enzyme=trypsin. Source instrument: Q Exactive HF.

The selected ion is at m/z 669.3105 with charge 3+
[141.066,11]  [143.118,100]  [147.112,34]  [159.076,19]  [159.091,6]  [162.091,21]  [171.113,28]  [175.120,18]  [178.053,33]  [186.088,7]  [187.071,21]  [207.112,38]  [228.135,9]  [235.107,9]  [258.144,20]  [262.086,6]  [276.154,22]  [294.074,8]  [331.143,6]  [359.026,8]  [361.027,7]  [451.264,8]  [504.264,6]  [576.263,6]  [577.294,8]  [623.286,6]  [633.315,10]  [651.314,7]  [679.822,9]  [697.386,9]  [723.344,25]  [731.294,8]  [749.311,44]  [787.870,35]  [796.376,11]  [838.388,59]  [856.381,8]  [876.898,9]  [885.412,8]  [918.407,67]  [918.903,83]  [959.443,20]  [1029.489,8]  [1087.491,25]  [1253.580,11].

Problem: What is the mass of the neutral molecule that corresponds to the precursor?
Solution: Evaluating 3 × (m/z − 1.00728) gives 2004.910 Da.

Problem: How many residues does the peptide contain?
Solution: Residues: 17.

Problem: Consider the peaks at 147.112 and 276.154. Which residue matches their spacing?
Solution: Here the gap is 129.042, a match for glutamate (E) with its residue mass of 129.043.

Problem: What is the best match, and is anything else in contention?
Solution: AVC(cam)TESGWRPLPSC(cam)EEK
Confidence: confident

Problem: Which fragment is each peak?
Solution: 147.112 y1, 276.154 y2, 749.311 y6, 959.443 y8, 651.314 y10^2, 679.822 y11^2, 723.344 y12^2, 787.870 y13^2, 838.388 y14^2, 918.407 y15^2, 171.113 b2, 331.143 b3, 258.144 y2-H2O, 731.294 y6-H2O, 143.118 a2, 262.086 internal C(cam)T, 159.091 W immonium, 918.903 y15^2 isotope